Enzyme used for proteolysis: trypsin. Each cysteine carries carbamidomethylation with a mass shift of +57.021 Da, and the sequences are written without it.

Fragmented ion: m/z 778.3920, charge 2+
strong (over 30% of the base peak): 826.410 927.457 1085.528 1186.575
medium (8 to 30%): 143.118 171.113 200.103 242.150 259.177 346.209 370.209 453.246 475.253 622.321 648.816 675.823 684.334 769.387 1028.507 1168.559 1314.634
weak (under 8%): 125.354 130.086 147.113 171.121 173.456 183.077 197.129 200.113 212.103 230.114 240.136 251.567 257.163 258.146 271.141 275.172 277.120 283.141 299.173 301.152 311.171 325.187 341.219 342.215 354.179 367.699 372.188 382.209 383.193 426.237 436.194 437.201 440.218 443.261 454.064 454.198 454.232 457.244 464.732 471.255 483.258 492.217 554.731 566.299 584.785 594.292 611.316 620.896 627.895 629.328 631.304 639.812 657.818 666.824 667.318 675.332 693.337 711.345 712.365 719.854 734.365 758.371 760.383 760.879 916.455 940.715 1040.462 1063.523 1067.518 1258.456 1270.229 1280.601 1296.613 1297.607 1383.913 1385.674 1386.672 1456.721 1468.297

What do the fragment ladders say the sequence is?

At charge 2+, a precursor m/z of 778.3920 gives a neutral mass of 1554.769 Da.

y ladder from the C-terminus, baseline water + proton = 19.018:
y1 147.113: +128.095 = K
y2 275.172: +128.059 = Q
y3 346.209: +71.037 = A
y4 475.253: +129.044 = E
y5 622.321: +147.068 = F
y6 769.387: +147.066 = F
y7 826.410: +57.023 = G
y8 927.457: +101.047 = T
y9 1028.507: +101.050 = T
y10 1085.528: +57.021 = G
y11 1186.575: +101.047 = T
y12 1314.634: +128.059 = Q
y13 1385.674: +71.040 = A
y14 1456.721: +71.047 = A
Going from the last y ion to the whole peptide (MH+): 99.06 = V

b series, N-terminal residue first, counted from a proton (1.007):
b2 171.113: +170.106 = a gap consistent with A + V, or G + L/I
b3 242.150: +71.037 = A
b4 370.209: +128.059 = Q
b5 471.255: +101.046 = T
b7 629.328: +158.073 = a gap consistent with A + S, or G + T

The matched peptide is VAAQTGTTGFFEAQK, calculated mass 1554.768 Da.

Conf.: very high
Matched peaks:
- 130.086: y1-NH3
- 143.118: a2
- 147.113: y1
- 171.113: b2
- 200.103: internal-AQ
- 212.103: internal-QT-H2O
- 230.114: internal-QT
- 242.150: b3
- 257.163: y2-H2O
- 258.146: y2-NH3
- 271.141: internal-AAQ
- 275.172: y2
- 277.120: internal-FE
- 283.141: internal-AQT-H2O
- 301.152: internal-AQT
- 342.215: a4
- 346.209: y3
- 370.209: b4
- 372.188: internal-AAQT
- 443.261: a5
- 453.246: b5-H2O
- 454.232: b5-NH3
- 457.244: y4-H2O
- 471.255: b5
- 475.253: y4
- 584.785: y11-H2O^2
- 611.316: b7-H2O
- 622.321: y5
- 629.328: b7
- 648.816: y12-H2O^2
- 657.818: y12^2
- 684.334: y13-H2O^2
- 693.337: y13^2
- 712.365: b8-H2O
- 719.854: y14-H2O^2
- 769.387: y6
- 826.410: y7
- 916.455: b10-H2O
- 927.457: y8
- 1028.507: y9
- 1063.523: b11-H2O
- 1067.518: y10-H2O
- 1085.528: y10
- 1168.559: y11-H2O
- 1186.575: y11
- 1296.613: y12-H2O
- 1297.607: y12-NH3
- 1314.634: y12
- 1385.674: y13
- 1386.672: y13 isotope
- 1456.721: y14